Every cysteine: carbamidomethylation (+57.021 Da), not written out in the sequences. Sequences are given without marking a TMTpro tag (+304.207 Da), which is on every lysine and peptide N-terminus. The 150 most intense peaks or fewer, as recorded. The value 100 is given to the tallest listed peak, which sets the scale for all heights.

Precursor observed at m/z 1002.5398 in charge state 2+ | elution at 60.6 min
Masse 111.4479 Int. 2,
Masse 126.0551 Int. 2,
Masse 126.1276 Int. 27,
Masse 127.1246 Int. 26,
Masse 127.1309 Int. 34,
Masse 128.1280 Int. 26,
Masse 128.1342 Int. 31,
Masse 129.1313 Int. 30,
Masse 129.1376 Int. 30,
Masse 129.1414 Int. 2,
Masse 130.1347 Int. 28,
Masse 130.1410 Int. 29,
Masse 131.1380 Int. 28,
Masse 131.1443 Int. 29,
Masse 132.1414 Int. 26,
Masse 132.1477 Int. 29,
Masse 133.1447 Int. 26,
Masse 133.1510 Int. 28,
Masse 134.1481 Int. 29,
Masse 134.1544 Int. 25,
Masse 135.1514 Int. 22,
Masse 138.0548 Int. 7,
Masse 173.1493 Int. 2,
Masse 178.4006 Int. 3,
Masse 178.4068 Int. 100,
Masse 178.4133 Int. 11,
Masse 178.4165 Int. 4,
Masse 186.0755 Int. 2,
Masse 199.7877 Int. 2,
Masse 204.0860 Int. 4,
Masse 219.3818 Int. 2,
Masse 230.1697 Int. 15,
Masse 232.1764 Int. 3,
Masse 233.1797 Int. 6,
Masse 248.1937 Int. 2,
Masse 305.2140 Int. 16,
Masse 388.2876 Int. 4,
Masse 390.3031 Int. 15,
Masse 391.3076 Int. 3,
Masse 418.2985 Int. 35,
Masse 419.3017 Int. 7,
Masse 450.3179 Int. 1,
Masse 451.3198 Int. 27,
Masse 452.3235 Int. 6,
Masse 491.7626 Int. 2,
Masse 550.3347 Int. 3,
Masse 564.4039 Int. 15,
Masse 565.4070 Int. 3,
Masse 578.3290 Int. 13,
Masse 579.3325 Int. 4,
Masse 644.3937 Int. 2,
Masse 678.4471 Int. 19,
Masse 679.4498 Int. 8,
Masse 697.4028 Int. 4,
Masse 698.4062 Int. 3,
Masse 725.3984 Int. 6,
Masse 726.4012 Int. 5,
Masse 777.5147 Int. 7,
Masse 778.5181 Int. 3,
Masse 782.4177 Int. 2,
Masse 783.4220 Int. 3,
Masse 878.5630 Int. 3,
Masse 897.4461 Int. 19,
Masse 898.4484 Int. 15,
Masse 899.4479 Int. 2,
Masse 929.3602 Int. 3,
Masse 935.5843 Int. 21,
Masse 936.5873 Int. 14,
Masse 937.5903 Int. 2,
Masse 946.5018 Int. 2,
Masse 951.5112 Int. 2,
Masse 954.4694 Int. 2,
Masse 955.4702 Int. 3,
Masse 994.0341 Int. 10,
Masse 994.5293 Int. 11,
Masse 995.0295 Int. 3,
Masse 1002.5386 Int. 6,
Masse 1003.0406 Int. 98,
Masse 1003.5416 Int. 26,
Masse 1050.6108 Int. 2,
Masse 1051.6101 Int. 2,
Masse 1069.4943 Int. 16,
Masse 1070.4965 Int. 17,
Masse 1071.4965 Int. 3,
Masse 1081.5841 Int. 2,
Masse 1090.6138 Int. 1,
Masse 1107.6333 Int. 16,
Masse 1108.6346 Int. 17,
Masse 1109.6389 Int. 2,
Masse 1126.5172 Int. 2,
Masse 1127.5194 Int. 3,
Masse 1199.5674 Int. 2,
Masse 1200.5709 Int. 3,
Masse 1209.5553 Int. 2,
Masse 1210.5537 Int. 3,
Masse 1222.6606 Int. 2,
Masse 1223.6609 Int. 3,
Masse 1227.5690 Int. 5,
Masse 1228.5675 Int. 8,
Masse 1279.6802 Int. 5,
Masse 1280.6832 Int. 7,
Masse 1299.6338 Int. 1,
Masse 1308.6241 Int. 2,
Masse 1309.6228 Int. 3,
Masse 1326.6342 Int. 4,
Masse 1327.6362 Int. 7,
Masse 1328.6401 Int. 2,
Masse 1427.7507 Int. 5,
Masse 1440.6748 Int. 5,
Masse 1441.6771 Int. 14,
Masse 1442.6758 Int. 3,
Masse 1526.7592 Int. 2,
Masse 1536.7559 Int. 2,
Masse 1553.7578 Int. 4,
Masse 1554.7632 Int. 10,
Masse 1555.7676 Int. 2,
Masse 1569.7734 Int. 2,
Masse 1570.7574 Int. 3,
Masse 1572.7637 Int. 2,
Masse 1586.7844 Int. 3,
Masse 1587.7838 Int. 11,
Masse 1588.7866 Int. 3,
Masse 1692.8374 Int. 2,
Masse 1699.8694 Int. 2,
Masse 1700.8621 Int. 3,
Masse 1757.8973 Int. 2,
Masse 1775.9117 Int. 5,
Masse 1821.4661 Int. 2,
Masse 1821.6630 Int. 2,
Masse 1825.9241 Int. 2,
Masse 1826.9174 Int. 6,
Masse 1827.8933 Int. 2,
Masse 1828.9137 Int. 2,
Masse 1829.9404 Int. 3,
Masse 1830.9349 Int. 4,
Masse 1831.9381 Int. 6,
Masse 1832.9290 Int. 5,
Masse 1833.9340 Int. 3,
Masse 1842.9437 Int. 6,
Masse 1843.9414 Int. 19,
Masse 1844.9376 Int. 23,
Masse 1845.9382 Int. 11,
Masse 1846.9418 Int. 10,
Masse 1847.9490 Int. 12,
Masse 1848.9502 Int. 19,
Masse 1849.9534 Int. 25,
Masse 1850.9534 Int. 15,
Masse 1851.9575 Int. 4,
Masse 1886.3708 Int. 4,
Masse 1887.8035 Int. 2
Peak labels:
418.2985 b1
127.1309 tag reporter
128.1342 tag reporter
129.1376 tag reporter
129.1313 tag reporter
131.1443 tag reporter
132.1477 tag reporter
130.1410 tag reporter
134.1481 tag reporter
130.1347 tag reporter
131.1380 tag reporter
133.1510 tag reporter
451.3198 y1
126.1276 tag reporter
133.1447 tag reporter
128.1280 tag reporter
132.1414 tag reporter
127.1246 tag reporter
134.1544 tag reporter
135.1514 tag reporter
935.5843 y6
897.4461 b5
678.4471 y3
1070.4965 b7 13C
1108.6346 y8 13C
1107.6333 y8
1069.4943 b7
305.2140 whole tag
898.4484 b5 13C
564.4039 y2
390.3031 a1
936.5873 y6 13C
578.3290 b2
994.5293 parent-NH3++ 13C
994.0341 parent-NH3++
679.4498 y3 13C
1280.6832 y10 13C
777.5147 y4
419.3017 b1 13C
1002.5386 parent++
725.3984 b3
452.3235 y1 13C
726.4012 b3 13C
1440.6748 b11
1227.5690 b9
1279.6802 y10
697.4028 a3
579.3325 b2 13C
1326.6342 b10
1553.7578 b12
1586.7844 y12
995.0295 parent-NH3++ 13C2
391.3076 a1 13C
1309.6228 b10-H2O 13C
698.4062 a3 13C
1071.4965 b7 13C2
778.5181 y4 13C
565.4070 y2 13C
550.3347 a2
878.5630 y5
1200.5709 a9 13C
1127.5194 b8 13C
1223.6609 y9 13C
1126.5172 b8
782.4177 b4
1222.6606 y9
1308.6241 b10-H2O
1109.6389 y8 13C2
899.4479 b5 13C2
954.4694 b6
1199.5674 a9
1051.6101 y7 13C
937.5903 y6 13C2
1209.5553 b9-H2O
1050.6108 y7
129.1414 tag reporter
1090.6138 y8-NH3
Proposed peptide: ICFGDGDGTVNLK
Estimated confidence: 99%
Modifications: only the fixed ones
Molecular formula: C75[13C]14H144N18[15N]4O27S
Matched intensity: 62%
Cleavages seen: 12 of 12
Organism: Homo sapiens
Observed mass: 2003.065 Da
Order not shown by the fragments: none

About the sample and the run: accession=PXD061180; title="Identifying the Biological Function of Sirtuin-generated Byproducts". Sample origin: Homo sapiens. Proteins were proteolysed with trypsin. The instrument was Orbitrap Fusion Lumos, and the fragmentation method was HCD.